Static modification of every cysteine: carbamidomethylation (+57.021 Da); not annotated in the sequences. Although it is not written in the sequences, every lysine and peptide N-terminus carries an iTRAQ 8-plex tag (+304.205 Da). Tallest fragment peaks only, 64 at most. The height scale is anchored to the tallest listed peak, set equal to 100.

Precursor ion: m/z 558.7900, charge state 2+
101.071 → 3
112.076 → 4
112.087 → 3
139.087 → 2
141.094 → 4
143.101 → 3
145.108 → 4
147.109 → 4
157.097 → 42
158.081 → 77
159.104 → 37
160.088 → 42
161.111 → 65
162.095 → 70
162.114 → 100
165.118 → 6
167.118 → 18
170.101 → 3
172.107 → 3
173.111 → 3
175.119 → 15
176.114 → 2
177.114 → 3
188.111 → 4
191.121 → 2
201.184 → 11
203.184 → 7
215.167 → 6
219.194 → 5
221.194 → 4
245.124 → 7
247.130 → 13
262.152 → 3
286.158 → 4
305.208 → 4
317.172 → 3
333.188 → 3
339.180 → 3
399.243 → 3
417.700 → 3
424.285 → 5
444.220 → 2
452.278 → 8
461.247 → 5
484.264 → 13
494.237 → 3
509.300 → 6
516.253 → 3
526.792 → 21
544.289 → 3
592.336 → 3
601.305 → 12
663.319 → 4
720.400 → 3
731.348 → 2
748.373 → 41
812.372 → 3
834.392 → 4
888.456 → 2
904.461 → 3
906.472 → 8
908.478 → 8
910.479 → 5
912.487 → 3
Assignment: FGM[Oxidation]QASR
Certainty: 0.90
Close rivals: nothing close
Chemical formula: C40[13C]7H77N14[15N]O14S; Calculated mass: 1115.5700 Da; Error: -4.1 ppm; Backbone bonds with an ion: 6 of 6; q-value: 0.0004; Source protein: AAA+ ATPase domain-containing protein (PHATRDRAFT_41850, B7FUQ8); Protein positions: 433-439; Precursor neutral mass: 1115.565 Da; Stretches of unproven order: none
Assigned peaks: imm. Q = 101.071; imm. R-NH3 = 112.087; y1 = 175.119; y2-NH3 = 245.124; y2 = 262.152; y3 = 333.188; a1 = 424.285; y4-NH3 = 444.220; b1 = 452.278; y4 = 461.247; b2 = 509.300; precursor-CH4SO^2+ = 526.792; b3-CH4SO = 592.336; y6-CH4SO = 601.305; b4-CH4SO = 720.400

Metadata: Sample from Phaeodactylum tricornutum. Conditions of this sample: material: cells. The proteins had been digested by trypsin. The mass spectrometer used for acquisition was LTQ Orbitrap Velos.